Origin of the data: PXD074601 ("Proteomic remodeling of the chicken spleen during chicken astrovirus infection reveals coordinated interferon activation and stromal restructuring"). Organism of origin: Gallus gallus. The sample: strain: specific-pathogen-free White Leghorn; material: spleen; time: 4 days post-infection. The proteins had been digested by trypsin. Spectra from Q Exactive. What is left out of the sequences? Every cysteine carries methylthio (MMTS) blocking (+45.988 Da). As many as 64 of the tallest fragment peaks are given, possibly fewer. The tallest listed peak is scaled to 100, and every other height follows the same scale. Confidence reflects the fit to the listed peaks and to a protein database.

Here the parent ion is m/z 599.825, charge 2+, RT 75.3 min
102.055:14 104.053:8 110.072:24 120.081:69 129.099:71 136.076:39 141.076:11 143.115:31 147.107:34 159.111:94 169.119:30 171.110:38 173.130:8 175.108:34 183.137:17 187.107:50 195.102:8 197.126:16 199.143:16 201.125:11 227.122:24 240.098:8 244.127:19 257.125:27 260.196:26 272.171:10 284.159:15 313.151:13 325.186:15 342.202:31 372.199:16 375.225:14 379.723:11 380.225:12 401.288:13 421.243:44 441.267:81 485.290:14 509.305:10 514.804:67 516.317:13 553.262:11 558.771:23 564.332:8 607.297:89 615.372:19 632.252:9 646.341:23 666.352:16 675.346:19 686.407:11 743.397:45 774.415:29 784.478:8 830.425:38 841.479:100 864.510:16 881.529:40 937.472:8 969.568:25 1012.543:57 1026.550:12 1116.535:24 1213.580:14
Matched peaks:
401.288 y3+
516.317 y4+
615.372 y5+
841.479 y7+
421.243 y7++
1012.543 y9+
187.107 b2+
244.127 b3+
159.111 a2+
342.202 internal-DLI
441.267 internal-VDLI
102.055 imm E
Leading candidate: SVGNPEVDLIR (almost certain, 99%)
Monoisotopic mass: 1197.6354 Da; Intensity explained: 31%; Bonds covered: 6 of 10; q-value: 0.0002; Protein: Scavenger receptor class B member 2 (SCARB2, E1BRR6); Position in protein: 124-134; Neutral mass: 1197.635 Da; Stretches of unproven order: S1-V2, P5-E6, L9-R11